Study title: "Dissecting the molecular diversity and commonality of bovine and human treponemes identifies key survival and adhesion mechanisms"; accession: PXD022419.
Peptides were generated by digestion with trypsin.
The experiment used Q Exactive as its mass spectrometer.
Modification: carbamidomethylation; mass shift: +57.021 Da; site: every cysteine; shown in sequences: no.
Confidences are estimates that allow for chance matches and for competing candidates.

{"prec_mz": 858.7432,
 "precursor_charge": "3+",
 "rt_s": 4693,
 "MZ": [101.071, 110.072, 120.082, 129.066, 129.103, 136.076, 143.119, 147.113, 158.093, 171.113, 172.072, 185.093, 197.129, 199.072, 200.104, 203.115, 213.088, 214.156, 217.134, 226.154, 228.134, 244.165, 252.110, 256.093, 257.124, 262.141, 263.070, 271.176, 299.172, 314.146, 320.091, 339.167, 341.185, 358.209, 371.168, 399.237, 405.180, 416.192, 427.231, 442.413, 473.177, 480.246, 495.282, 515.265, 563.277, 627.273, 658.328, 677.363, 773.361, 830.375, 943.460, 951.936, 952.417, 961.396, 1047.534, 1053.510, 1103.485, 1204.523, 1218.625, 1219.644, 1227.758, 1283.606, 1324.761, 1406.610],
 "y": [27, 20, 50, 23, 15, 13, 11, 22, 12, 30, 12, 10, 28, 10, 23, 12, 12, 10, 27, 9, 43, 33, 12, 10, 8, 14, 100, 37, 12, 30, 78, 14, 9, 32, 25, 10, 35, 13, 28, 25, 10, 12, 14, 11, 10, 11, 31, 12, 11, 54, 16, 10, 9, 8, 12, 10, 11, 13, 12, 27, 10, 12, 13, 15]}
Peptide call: IGGAQIDPFGNVNSTCIGDYHNPK
Confidence in the match: secure, 99%
Close rivals: nothing close
Mods: only the fixed ones; Molecular formula: C111H168N32O37S; Mass error: +4.2 ppm; Cleavages seen: 13 of 23; Observed mass: 2573.208 Da; Residues whose order the peaks leave open: I1-G2, I6-S14, Y20-H21
Ion assignments: {"830.375": "y7", "120.082": "immonium F", "228.134": "b3", "271.176": "a4", "244.165": "y2", "358.209": "y3", "658.328": "y5", "314.146": "int(GGAQ)", "171.113": "b2", "427.231": "b5", "101.071": "immonium Q", "147.113": "y1", "110.072": "immonium H", "943.460": "y8", "129.103": "y1-H2O", "1204.523": "y10", "416.192": "int(PFGN)", "136.076": "immonium Y", "299.172": "b4", "773.361": "y6", "143.119": "a2", "1103.485": "y9", "515.265": "int(PFGNV)", "473.177": "int(GDYH)", "951.936": "y17-NH3(2+)", "399.237": "a5", "1053.510": "b11-NH3", "226.154": "y2-H2O", "341.185": "y3-NH3", "257.124": "int(GAQ)"}